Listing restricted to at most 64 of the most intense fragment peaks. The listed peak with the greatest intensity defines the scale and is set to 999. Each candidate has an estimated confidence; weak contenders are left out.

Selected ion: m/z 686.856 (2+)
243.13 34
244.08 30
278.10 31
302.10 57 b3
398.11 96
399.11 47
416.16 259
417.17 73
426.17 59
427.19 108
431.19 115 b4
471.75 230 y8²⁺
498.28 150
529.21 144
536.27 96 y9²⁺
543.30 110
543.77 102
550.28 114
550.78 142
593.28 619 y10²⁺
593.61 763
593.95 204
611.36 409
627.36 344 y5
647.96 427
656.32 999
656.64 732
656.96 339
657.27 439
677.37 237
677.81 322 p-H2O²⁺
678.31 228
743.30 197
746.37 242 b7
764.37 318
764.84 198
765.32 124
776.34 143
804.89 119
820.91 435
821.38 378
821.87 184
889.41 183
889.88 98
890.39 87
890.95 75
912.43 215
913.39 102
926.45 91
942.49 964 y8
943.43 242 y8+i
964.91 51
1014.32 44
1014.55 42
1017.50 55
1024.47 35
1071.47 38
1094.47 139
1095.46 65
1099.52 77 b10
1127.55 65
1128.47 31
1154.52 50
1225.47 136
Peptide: GMIEPFAPQQVR (confidence 90%)
Molecular formula: C61H97N17O17S | Theoretical neutral mass: 1371.6969 Da | Explained intensity: 25% | Backbone bonds with an ion: 5 of 11 | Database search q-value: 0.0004 | Protein: dCTP deaminase (dcd, A0A1E7YNZ2) | Protein positions: 17-28 | Organism: Acidithiobacillus caldus | Observed mass: 1371.697 Da

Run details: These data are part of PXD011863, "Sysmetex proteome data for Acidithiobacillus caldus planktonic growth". Taxonomy: Acidithiobacillus caldus. Sample conditions: material: planktonic cells. Digest: trypsin. Run on LTQ Orbitrap Elite. Expect fragment mass errors of up to 0.5 m/z.